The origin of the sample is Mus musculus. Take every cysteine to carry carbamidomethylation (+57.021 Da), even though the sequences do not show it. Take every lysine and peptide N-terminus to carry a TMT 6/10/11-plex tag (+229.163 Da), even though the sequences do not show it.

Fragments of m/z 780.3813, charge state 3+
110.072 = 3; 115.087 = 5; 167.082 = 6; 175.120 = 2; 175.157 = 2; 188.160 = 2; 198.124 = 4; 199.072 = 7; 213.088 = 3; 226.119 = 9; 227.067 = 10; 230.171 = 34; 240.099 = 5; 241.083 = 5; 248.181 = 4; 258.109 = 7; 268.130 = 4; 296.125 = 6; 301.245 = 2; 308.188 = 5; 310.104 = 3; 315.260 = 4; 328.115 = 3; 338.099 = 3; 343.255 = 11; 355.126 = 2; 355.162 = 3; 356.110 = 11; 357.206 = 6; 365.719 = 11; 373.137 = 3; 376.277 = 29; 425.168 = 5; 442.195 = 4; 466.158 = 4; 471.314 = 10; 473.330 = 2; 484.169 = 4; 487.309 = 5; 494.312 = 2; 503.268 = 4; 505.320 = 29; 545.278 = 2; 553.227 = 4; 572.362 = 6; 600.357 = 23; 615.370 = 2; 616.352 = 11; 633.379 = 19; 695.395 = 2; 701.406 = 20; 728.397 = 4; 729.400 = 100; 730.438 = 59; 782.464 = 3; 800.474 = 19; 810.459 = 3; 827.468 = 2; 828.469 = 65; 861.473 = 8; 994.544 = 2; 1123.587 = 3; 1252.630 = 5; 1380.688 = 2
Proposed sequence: LQEEVPS(+79.97)EEQMPQEK
How sure: 99%
Other candidates: none
PTMs: phosphorylation on S7 | Error: +2.2 ppm | Share of listed intensity explained: 80% | Source protein: Golgi membrane protein 1 (Golm1, Q91XA2) | Protein positions: 207-221 | Neutral mass: 2338.122 Da | Order not shown by the fragments: P6-Q10
Peak labels: 376.277: y(1) | 505.320: y(2) | 633.379: y(3) | 730.438: y(4) | 365.719: y(4)²⁺ | 861.473: y(5) | 343.255: b(1) | 471.314: b(2) | 600.357: b(3) | 729.400: b(4) | 828.469: b(5) | 487.309: y(2)-H2O | 615.370: y(3)-H2O | 616.352: y(3)-NH3 | 308.188: y(3)-H2O²⁺ | 357.206: y(4)-NH3²⁺ | 810.459: b(5)-H2O | 994.544: b(7)-H3PO4 | 1123.587: b(8)-H3PO4 | 1252.630: b(9)-H3PO4 | 1380.688: b(10)-H3PO4 | 315.260: a(1) | 572.362: a(3) | 701.406: a(4) | 800.474: a(5) | 198.124: int. PQ-CO | 226.119: int. PQ | 240.099: int. QE-H2O | 258.109: int. QE | 355.162: int. PQE | 230.171: intact tag